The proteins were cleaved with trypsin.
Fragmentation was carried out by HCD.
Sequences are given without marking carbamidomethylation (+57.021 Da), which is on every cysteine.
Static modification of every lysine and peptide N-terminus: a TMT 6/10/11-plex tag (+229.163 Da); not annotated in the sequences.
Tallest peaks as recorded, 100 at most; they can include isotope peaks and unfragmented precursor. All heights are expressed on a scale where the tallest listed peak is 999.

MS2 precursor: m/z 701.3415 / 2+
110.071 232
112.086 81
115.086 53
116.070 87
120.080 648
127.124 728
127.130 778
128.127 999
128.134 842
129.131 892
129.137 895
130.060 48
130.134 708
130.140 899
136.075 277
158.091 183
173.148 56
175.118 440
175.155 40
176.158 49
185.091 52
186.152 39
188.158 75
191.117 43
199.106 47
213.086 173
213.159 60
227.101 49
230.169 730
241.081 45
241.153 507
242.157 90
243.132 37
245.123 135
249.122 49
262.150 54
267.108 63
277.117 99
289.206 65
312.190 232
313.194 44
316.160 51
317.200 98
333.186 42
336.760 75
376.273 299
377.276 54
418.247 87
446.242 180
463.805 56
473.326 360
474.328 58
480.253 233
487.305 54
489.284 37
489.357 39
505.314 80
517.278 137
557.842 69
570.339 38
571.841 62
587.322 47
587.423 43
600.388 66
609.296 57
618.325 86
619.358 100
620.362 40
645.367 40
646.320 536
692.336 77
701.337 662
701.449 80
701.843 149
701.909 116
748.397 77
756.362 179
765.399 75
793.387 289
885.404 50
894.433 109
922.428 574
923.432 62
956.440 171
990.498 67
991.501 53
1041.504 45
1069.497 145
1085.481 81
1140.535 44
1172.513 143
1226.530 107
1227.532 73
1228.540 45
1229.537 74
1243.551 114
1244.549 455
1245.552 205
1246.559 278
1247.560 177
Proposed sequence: SEAEFEFASR
How sure: 0.99
Calculated monoisotopic mass: 1400.6775 Da; Matched intensity: 68%; Bonds covered: 9 of 9; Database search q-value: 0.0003; Residues whose order the peaks leave open: none
What each peak is: imm. R-NH3 112.086, imm. F 120.080, reporter 127.124, reporter 127.130, reporter 128.127, reporter 128.134, reporter 129.131, reporter 129.137, reporter 130.134, reporter 130.140, y1-NH3 158.091, y1 175.118, intact tag 230.169, y2-NH3 245.123, y2 262.150, a1 289.206, y3-NH3 316.160, b1 317.200, y3 333.186, a2 418.247, b2 446.242, y4 480.253, a3 489.284, b3 517.278, y5 609.296, a4 618.325, b4 646.320, parent-H2O^2 692.336, parent^2 701.337, parent^2 iso1 701.843, y6 756.362, b5 793.387, y7 885.404, a6 894.433, b6 922.428, b6 iso1 923.432, y8 956.440, a7 1041.504, b7 1069.497, y9 1085.481, b8 1140.535